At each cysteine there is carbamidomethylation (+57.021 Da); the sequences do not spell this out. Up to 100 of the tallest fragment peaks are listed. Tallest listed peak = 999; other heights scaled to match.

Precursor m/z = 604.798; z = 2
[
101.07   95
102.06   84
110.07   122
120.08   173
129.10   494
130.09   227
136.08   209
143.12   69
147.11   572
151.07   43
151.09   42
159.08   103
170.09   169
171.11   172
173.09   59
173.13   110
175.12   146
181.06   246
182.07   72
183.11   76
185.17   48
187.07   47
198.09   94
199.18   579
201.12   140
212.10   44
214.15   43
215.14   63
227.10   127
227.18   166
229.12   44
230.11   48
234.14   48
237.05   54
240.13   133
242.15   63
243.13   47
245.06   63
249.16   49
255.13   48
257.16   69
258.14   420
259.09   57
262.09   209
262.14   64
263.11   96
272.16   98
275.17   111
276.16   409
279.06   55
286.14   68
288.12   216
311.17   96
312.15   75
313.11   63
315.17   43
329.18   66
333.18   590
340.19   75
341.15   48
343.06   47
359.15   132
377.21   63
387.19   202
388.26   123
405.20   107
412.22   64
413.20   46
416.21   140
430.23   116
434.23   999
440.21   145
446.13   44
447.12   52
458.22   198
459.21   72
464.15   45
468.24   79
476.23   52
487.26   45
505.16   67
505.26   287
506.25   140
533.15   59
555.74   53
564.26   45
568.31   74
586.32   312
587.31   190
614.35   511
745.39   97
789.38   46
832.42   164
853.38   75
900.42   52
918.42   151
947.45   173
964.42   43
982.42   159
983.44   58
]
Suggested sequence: IIETM(+15.99)PMTEK
Certainty: 0.75
Competing matches: IIETMPM(+15.99)TEK (0.20)
Fragment ions for the leading candidate: 102.06 Imm-E, 129.10 y1-H2O, 130.09 y1-NH3, 147.11 y1, 199.18 a2, 227.18 b2, 258.14 y2-H2O, 276.16 y2, 377.21 y3, 789.38 y7-CH4SO, 853.38 y7, 918.42 y8-CH4SO, 982.42 y8
Probable second peptide in the scan: NM(+15.99)DSMPELQK, charge 2, m/z 604.77; its peaks: 262.09 b2, 275.17 y2, 388.26 y3, 614.35 y5, 745.39 y6, 832.42 y7, 947.45 y8

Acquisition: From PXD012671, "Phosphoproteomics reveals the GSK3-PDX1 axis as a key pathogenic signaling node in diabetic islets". Species in the dataset: Homo sapiens and Mus musculus. Conditions of this sample: material: pancreatic islets. For digestion, trypsin was used. Setup: Q Exactive, HCD.